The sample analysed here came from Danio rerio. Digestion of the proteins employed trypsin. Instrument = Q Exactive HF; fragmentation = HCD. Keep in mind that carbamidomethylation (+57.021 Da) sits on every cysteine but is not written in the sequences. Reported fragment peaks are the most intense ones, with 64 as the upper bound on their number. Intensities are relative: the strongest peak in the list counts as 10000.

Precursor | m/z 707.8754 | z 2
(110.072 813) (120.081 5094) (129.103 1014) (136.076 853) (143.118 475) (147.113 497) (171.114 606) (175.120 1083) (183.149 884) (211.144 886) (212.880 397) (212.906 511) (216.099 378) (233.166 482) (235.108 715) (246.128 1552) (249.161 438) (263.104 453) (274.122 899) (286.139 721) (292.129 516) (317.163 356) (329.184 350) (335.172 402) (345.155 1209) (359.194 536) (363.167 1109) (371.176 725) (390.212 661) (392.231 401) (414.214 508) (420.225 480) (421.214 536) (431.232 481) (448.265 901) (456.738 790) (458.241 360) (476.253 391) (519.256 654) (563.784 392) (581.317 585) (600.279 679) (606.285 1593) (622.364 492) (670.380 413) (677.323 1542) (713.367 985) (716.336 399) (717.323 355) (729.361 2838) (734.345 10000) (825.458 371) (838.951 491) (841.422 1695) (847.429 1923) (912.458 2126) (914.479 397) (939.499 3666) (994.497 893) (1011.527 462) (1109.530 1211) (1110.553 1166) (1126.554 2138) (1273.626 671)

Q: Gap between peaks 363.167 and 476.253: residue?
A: Taking the difference yields 113.086, in agreement with leucine or isoleucine (L/I), residue mass 113.084.

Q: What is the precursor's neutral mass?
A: 1413.736 Da, where the mass equals 2 times (m/z − 1.00728).

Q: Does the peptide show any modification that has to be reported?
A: The answer is no.

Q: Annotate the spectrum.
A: {"147.113": "y1 +K", "359.194": "y3 +PD", "729.361": "y6 +PCL", "939.499": "y8 +PI", "292.129": "b3 +FGS", "363.167": "b4 +A", "476.253": "b5 +I", "129.103": "y1-H2O", "274.122": "b3-H2O", "345.155": "b4-H2O", "458.241": "b5-H2O", "335.172": "a4", "216.099": "int GSA", "329.184": "int GSAI", "371.176": "int IPC", "581.317": "int PIPCL", "120.081": "F immonium"}

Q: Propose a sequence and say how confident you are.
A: FGSAIPIPCLPDK, probability 0.99

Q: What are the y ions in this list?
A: y1, y3, y6 and y8.

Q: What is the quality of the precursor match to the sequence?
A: The calculated m/z comes out at 707.8736, for an error of +2.6 ppm.

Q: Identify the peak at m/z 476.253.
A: The peak at m/z 476.253 is assigned to b5, which represents the first 5 residues (FGSAI), charge 1+.